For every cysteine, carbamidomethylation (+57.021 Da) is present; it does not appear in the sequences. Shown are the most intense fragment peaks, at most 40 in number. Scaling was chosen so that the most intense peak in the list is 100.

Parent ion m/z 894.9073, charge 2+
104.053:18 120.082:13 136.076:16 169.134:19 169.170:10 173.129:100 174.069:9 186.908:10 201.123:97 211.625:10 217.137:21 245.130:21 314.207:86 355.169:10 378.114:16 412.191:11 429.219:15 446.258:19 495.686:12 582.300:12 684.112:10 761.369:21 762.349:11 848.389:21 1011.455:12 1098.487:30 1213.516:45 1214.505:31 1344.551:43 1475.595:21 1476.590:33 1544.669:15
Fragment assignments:
446.26: y4
761.37: y7
848.39: y8
1011.46: y9
1098.49: y10
1213.52: y11
1344.55: y12
1475.60: y13
201.12: b2
314.21: b3
1214.51: b11
173.13: a2
217.14: int(IM-CO)
245.13: int(IM)
378.11: int(MMD)
104.05: M immonium
136.08: Y immonium
1476.59: y13 isotope
Peptide: SIIMMDSYSGEEGIEK
P(correct): 0.99
Lower-ranked matches: none
Chemical formula: C75H121N17O29S2; Theoretical neutral mass: 1787.7958 Da; Precursor mass error: +2.4 ppm; Cleavages seen: 10 of 15; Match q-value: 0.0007; Precursor neutral mass: 1787.800 Da; Stretches of unproven order: S1-I2, G10-E11, G13-K16

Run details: Protease for the digest: trypsin. Acquisition: HCD on Q Exactive HF.